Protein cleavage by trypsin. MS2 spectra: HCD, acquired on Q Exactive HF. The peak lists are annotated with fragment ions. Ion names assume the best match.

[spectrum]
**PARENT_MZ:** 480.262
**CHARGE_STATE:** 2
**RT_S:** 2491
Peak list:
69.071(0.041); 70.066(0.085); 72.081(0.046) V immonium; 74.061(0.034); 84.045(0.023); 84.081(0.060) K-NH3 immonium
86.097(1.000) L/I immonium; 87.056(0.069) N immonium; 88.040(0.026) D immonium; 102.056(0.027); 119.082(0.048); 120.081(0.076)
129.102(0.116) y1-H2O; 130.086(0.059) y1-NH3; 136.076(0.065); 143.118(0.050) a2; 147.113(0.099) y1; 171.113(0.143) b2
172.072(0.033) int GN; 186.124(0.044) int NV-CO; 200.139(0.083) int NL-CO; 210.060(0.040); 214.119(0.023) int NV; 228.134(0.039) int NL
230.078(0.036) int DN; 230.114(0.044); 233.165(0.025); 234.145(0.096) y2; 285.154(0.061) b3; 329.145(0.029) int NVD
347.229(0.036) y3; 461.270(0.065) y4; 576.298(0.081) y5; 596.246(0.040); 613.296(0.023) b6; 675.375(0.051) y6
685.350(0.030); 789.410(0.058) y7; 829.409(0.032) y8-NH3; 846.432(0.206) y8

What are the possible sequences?
1. IGNVDNLSK (0.99)

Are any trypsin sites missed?
None were missed.

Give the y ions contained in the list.
y1, y2, y3, y4, y5, y6, y7 and y8.

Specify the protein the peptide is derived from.
Amine oxidase (C34H4.1, O45144, Caenorhabditis elegans), residues 37 to 45.

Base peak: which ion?
m/z 86.097, ion L/I immonium, the immonium ion of leucine or isoleucine.